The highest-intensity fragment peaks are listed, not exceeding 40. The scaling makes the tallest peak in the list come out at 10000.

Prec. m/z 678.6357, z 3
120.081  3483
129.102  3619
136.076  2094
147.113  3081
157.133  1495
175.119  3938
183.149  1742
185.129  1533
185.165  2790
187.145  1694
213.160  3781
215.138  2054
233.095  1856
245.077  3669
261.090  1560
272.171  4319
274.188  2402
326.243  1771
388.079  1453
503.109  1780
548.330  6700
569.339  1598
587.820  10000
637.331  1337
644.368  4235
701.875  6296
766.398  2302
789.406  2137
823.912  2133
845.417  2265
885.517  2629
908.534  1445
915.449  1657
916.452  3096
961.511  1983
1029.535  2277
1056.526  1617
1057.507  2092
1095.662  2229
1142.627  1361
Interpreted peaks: 120.081: immonium F, 175.119: y1, 274.188: y2, 388.079: b3, 503.109: b4, 587.820: y10++, 637.331: y5, 644.368: y11++, 701.875: y12++, 766.398: y13++, 823.912: y14++, 961.511: y8
Best candidate: C(+39.99)DEDEDIGRPQVFSEVR, 0.70
Observed mass: 2032.885 Da

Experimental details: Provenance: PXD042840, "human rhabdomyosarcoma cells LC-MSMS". The specimen is from Homo sapiens. Protein digestion was performed with trypsin. Tandem mass spectra were obtained on Q Exactive HF by means of HCD fragmentation.